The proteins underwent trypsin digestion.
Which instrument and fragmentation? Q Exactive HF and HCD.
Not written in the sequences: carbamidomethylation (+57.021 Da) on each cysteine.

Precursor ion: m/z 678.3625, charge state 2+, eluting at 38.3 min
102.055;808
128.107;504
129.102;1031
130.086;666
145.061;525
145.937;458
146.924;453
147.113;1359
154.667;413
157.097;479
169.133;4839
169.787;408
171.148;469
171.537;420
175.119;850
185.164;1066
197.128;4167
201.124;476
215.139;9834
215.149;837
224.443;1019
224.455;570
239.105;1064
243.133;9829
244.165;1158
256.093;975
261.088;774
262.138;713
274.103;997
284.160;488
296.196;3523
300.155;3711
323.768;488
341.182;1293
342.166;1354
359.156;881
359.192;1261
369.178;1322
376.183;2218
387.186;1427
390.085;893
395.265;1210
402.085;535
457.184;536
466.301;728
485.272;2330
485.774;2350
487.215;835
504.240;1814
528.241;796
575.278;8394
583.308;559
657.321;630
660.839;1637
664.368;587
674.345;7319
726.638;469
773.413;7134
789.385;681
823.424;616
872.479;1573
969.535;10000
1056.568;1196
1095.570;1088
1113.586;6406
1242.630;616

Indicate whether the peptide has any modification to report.
Modifications to report: none.

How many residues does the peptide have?
Residue count: 13.

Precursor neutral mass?
1354.710 Da; that is (m/z − 1.00728) times 2.

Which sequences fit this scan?
LEGSPVVVAQNDK, high

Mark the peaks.
969.535 y9, 215.139 a2, 243.133 b2, 575.278 y5, 674.345 y6, 773.413 y7, 1113.586 y11, 169.133 PV-CO internal, 197.128 PV internal, 300.155 b3, 296.196 PVV internal, 485.774 y9²⁺ M+1, 485.272 y9²⁺, 376.183 y3, 504.240 y4, 872.479 y8, 387.186 b4, 147.113 y1, 369.178 b4-H2O, 341.182 GSPV internal, 359.192 a4, 395.265 PVVV internal, 1056.568 y10, 1095.570 y11-H2O, 129.102 y1-H2O, 274.103 EGS internal, 256.093 EGS-H2O internal, 359.156 y3-NH3, 487.215 y4-NH3, 102.055 E immonium, 466.301 PVVVA internal, 262.138 y2, 130.086 y1-NH3, 657.321 y6-NH3, 1242.630 y12, 664.368 b7-H2O, 583.308 b6, 145.061 GS internal, 284.160 SPV internal